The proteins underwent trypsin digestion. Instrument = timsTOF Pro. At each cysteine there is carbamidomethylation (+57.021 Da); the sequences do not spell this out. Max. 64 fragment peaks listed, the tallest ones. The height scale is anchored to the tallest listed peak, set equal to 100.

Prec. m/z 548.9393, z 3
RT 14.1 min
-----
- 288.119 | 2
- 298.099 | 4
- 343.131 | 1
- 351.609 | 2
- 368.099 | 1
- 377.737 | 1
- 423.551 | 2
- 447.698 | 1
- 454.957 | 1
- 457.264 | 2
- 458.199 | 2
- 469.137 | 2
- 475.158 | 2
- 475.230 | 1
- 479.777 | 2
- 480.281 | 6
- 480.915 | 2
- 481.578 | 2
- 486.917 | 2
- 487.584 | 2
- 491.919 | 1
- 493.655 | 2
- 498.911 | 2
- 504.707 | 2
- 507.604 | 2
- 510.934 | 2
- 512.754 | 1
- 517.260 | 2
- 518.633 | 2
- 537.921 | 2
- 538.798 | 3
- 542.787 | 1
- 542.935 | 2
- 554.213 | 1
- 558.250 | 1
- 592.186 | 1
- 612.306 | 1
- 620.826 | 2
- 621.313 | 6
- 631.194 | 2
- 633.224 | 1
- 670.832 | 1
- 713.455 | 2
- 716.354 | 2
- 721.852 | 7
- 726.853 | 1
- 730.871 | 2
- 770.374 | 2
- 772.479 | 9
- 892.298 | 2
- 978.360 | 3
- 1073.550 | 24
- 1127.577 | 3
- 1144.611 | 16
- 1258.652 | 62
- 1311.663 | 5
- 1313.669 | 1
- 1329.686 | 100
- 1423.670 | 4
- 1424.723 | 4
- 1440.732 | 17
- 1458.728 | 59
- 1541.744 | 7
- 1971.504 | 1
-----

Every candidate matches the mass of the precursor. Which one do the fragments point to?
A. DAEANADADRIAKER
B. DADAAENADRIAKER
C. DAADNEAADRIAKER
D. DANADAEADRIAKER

Which one? A, DAEANADADRIAKER. b and y ions that find a matching peak: 6 for A, 3 for B, 3 for C and 3 for D.

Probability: 99%
Matched peaks: 772.479 (y6), 479.777 (y8++), 1144.611 (y10), 1258.652 (y11), 1329.686 (y12), 1458.728 (y13), 486.917 (y13+++), 377.737 (y6-H2O++), 1127.577 (y10-NH3), 620.826 (y11-H2O++), 621.313 (y11-NH3++), 1440.732 (y13-H2O), 288.119 (a3), 542.935 (precursor-H2O+++), 458.199 (int(DADR))